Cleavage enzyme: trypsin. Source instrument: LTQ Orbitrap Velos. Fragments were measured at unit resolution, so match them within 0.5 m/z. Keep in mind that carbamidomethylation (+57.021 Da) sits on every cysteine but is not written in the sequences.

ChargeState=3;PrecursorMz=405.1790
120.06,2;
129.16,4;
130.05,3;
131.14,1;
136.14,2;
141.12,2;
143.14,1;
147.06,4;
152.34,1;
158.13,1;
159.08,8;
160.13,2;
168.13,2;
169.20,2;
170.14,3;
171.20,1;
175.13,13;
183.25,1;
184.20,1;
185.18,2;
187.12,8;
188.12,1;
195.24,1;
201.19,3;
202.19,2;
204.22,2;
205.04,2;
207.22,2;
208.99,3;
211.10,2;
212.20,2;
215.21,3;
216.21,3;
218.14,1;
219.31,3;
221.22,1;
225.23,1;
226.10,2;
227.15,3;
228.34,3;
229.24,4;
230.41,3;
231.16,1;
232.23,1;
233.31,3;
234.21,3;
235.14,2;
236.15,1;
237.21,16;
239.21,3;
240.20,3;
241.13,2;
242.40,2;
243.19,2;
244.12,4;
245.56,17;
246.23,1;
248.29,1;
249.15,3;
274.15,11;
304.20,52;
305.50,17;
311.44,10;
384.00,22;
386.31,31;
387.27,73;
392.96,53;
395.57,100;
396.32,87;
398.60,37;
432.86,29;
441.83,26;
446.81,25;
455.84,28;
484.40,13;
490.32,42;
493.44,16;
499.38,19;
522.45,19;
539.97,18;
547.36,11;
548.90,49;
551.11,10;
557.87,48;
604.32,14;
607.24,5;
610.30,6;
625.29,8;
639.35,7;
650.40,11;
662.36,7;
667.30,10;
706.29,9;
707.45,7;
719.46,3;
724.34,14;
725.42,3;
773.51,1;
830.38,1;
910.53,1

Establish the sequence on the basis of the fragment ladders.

With m/z 405.1790 and charge 3+, the precursor has a neutral mass of 1212.515 Da.

We read the y series from the C-terminus, starting from water plus a proton (19.018):
y1 175.13: +156.11 = R
y2 304.20: +129.07 = E
y3 490.32: +186.12 = W
y4 547.36: +57.04 = G
y5 604.32: +56.96 = G
y6 719.46: +115.14 = D
Subtracting the last y ion from MH+: 494.06 = a gap, not read here

b ions in order from the N-terminus, measured from a proton (1.007):
b2 229.24: +228.23 = a gap (could be D + L/I, or E + V, or M + P, or N + N, in either order)
b? 610.30: +381.06 = a gap, not read here
b? 667.30: +57.00 = G
b? 724.34: +57.04 = G
What is left from the last b ion to MH+ less water: 471.17 = a gap, not read here

b 229.24 plus y 719.46 differs from the neutral mass plus two protons by 265.83 = a gap (could be E + H, in either order)

These singly charged ions give only part of the sequence: {228.23}{265.83}DGGWER.

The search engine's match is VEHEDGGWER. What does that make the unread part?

Gap 228.23 -> VE (228.111)
Gap 265.83 -> HE (266.102)
The peptide's calculated mass is 1212.516 Da.

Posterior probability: 99%
Fragment matches:
y2 304.20
y9-H2O++ 548.90
y9++ 557.87
y3 490.32
b8++ 455.84
b8-H2O++ 446.81
b5++ 305.50
y8++ 493.44
b7 724.34
y5 604.32
y8-H2O++ 484.40
y1 175.13
y4++ 274.15
y4 547.36
b6 667.30
b7-H2O 706.29
immonium W 159.08
b5 610.30
b2 229.24
a2 201.19
b7 M+1 725.42
y6 719.46